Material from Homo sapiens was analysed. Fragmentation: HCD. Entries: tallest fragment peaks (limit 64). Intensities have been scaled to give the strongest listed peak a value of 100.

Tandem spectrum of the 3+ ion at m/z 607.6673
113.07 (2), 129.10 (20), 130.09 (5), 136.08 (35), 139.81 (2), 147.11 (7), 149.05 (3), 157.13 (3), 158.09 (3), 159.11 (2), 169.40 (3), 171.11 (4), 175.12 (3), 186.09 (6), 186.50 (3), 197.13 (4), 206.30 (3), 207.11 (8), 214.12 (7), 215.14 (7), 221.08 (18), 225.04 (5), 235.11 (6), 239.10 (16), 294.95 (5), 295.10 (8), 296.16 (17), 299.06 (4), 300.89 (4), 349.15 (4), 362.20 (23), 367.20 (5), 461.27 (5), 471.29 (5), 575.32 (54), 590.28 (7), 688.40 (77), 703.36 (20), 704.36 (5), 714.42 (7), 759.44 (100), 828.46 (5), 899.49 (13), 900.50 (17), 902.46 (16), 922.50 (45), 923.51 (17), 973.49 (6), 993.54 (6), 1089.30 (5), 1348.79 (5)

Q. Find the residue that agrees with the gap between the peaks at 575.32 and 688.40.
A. The difference is 113.08, which corresponds to leucine or isoleucine (L/I), residue mass 113.08.

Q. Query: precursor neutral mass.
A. 1819.980 Da, from (m/z − 1.00728) × 3.

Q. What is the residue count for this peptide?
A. Residue count: 17.

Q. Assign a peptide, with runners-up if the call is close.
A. KKVDGSVNAYAINVSQK, confident

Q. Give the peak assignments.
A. 147.11 (y1), 362.20 (y3), 461.27 (y4), 575.32 (y5), 688.40 (y6), 759.44 (y7), 922.50 (y8), 993.54 (y9), 129.10 (b2^2), 471.29 (b4), 714.42 (b7), 828.46 (b8), 899.49 (b9), 130.09 (y1-NH3), 158.09 (int. NA-CO), 186.09 (int. NA), 207.11 (int. AY-CO), 214.12 (int. VN), 235.11 (int. AY), 349.15 (int. NAY), 136.08 (Imm-Y)

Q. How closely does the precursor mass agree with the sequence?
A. The calculated m/z is 607.6670, so the error is +0.5 ppm.

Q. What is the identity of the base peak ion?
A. m/z 759.44 is y7: the last 7 residues (AINVSQK), charge 1+.

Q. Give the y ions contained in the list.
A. y1, y3, y4, y5, y6, y7, y8 and y9.